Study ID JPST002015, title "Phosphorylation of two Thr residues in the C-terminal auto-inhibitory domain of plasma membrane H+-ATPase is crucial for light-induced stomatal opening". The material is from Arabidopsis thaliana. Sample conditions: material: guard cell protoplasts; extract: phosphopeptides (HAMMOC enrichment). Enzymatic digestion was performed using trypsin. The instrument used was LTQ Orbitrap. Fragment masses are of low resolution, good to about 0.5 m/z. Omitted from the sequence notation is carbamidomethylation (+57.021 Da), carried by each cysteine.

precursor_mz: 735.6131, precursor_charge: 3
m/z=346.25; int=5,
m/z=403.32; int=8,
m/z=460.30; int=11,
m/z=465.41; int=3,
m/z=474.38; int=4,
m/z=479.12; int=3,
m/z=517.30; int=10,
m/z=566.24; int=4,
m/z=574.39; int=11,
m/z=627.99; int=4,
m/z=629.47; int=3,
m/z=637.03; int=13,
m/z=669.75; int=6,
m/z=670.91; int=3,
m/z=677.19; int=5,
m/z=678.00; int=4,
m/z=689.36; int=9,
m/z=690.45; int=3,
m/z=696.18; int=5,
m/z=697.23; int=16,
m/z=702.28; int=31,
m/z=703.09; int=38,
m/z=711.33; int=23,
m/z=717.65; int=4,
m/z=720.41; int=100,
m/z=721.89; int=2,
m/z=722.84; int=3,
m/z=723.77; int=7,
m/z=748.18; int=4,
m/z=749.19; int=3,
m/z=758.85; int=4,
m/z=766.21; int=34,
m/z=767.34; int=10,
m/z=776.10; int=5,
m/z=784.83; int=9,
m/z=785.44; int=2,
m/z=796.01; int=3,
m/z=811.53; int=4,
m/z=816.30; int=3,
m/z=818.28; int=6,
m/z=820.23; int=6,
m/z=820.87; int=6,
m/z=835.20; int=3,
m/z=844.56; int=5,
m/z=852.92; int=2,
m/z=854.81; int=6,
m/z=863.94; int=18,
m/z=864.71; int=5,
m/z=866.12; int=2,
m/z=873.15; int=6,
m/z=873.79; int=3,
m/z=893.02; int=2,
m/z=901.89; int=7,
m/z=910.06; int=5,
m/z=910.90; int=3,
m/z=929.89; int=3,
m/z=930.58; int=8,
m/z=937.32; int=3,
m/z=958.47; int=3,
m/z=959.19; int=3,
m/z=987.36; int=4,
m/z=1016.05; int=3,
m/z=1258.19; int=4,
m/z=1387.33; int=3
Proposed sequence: DTDFSAES[Phospho]PDLEEDGGGGGGGR
Reliability: secure
PTMs: phosphorylation on S8; Chemical formula: C84H126N25O43P; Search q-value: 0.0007; Measured neutral mass: 2203.817 Da; Order taken from the database: D1-D3, P9-L11
Annotated peaks: 346.25 (y4), 403.32 (y5), 460.30 (y6), 474.38 (y11 2+), 479.12 (b4), 517.30 (y7), 566.24 (b5), 574.39 (y8), 637.03 (y14 2+), 689.36 (y9), 690.45 (y9 iso1), 703.09 (parent-H3PO4 3+), 711.33 (y15-H2O 2+), 720.41 (y15 2+), 758.85 (b13 2+), 766.21 (b7), 784.83 (y16 2+), 796.01 (b15-H3PO4 2+), 816.30 (b14 2+), 818.28 (y10), 852.92 (b17-H3PO4 2+), 863.94 (y18 2+), 901.89 (b17 2+), 910.06 (b19-H3PO4 2+), 930.58 (b18 2+), 937.32 (y19 2+), 987.36 (b20 2+), 1016.05 (b21 2+)